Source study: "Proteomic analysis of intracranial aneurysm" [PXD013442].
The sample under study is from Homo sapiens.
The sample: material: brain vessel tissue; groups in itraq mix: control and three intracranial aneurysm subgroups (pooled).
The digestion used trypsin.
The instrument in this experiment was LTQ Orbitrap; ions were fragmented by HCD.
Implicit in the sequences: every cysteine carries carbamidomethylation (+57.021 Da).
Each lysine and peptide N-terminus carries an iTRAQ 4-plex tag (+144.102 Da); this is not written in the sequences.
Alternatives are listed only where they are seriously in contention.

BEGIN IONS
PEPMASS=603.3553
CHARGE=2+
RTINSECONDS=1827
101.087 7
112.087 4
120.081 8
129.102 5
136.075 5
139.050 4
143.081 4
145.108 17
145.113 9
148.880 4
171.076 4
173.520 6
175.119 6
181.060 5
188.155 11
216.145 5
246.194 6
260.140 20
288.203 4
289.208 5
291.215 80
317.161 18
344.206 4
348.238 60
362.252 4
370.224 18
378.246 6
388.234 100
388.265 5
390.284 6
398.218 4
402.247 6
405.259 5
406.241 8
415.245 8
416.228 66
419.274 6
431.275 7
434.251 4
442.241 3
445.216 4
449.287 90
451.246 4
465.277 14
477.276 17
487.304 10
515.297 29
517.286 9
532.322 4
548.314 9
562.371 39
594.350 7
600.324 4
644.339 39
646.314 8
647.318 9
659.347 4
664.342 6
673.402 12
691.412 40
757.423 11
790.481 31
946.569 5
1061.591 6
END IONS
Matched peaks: {"a_3": 388.234, "y_3": 449.287, "y_1": 291.215, "b_3": 416.228, "y_2": 348.238, "y_5": 691.412, "y_4": 562.371, "b_5": 644.339, "y_6": 790.481, "b_4": 515.297, "b_1": 260.140, "b_2": 317.161, "y_8-NH3²⁺": 465.277, "y_5-H2O": 673.402, "b_6": 757.423, "a_4": 487.304, "y_3-H2O": 431.275, "prec-H2O²⁺": 594.350, "y_8": 946.569, "b_3-H2O": 398.218}
Top hit: DGVVEITGK
Probability correct: 99%
Elemental formula: C47[13C]6H92N12[15N]2O17 | Calculated monoisotopic mass: 1204.6907 Da | Explained intensity: 71% | Backbone bonds with an ion: 8 of 8 | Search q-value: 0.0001 | Neutral mass: 1204.696 Da